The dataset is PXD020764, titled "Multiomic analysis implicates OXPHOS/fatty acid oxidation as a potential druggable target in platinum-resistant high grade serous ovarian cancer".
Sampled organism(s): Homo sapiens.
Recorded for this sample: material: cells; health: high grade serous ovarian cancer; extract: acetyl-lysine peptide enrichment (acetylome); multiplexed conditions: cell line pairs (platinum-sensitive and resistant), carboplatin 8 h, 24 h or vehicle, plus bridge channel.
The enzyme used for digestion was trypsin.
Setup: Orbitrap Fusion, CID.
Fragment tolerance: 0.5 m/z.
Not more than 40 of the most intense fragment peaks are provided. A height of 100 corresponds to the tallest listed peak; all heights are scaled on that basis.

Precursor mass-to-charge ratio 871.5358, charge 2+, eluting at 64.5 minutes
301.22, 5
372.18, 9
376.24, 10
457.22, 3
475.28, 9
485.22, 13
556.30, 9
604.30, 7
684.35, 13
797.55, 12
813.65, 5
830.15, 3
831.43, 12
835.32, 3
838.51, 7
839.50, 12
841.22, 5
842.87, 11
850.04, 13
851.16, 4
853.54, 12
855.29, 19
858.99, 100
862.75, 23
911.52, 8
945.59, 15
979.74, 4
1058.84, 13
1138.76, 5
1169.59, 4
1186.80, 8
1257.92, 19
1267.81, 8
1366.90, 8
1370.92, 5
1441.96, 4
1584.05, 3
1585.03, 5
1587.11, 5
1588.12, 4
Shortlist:
1) [+229.1629]-AAIAQLNGK[+42.0106]EVK[+229.1629], almost certain
Chemical formula: C72[13C]8H138N18[15N]2O22
Calculated mass: 1741.0504 Da
Intensity explained: 51%
Cleavages seen: 10 of 11
Protein: RNA-binding protein 14 (RBM14, Q96PK6)
Neutral mass: 1741.057 Da
Assignments:
301.22, 5 <b1>
372.18, 9 <b2>
376.24, 10 <y1>
457.22, 3 <none>
475.28, 9 <y2>
485.22, 13 <b3>
556.30, 9 <b4>
604.30, 7 <y3>
684.35, 13 <b5>
797.55, 12 <b6>
813.65, 5 <y5-H2O>
830.15, 3 <none>
831.43, 12 <y5>
835.32, 3 <none>
838.51, 7 <none>
839.50, 12 <none>
841.22, 5 <none>
842.87, 11 <none>
850.04, 13 <none>
851.16, 4 <none>
853.54, 12 <none>
855.29, 19 <none>
858.99, 100 <none>
862.75, 23 <p-H2O 2+>
911.52, 8 <b7>
945.59, 15 <y6>
979.74, 4 <none>
1058.84, 13 <y7>
1138.76, 5 <b9>
1169.59, 4 <y8-NH3>
1186.80, 8 <y8>
1257.92, 19 <y9>
1267.81, 8 <b10>
1366.90, 8 <b11>
1370.92, 5 <y10>
1441.96, 4 <y11>
1584.05, 3 <none>
1585.03, 5 <none>
1587.11, 5 <none>
1588.12, 4 <none>